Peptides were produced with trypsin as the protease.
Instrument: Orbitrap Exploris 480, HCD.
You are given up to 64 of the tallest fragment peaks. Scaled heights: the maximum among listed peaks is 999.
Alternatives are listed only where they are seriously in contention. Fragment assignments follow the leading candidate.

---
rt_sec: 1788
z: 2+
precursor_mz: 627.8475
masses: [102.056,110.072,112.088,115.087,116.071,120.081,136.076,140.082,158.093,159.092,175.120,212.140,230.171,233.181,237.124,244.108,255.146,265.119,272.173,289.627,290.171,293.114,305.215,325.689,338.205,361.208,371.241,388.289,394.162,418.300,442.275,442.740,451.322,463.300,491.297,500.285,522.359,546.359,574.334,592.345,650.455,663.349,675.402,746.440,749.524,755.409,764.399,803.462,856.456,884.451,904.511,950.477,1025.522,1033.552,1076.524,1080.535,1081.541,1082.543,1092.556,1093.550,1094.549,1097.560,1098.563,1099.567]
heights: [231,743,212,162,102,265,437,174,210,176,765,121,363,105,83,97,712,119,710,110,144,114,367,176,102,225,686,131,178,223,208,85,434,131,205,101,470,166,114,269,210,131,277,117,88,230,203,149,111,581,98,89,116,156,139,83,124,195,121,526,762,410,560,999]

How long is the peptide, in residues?
The peptide is 7 residues long.

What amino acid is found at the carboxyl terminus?
R, that is, arginine.

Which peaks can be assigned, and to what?
175.120 y1
272.173 y2
371.241 y3
500.285 y4
663.349 y5
764.399 y6
491.297 b1
592.345 b2
755.409 b3
884.451 b4
158.093 y1-17
255.146 y2-17
574.334 b2-18
463.300 a1
856.456 a4
394.162 internal-TYE
102.056 imm(E)
112.088 imm(R-17)
136.076 imm(Y)
159.092 imm(W)
305.215 cleaved tag

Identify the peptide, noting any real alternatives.
[TMTpro]-WTYEVPR [very strong]

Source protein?
UDP-glucuronosyltransferase (Ugt2b36, Q3UEP4), residues 97 to 103.

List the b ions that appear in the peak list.
b1, b2, b3 and b4.

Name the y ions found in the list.
y1, y2, y3, y4, y5 and y6.

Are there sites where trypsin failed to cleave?
No missed cleavages.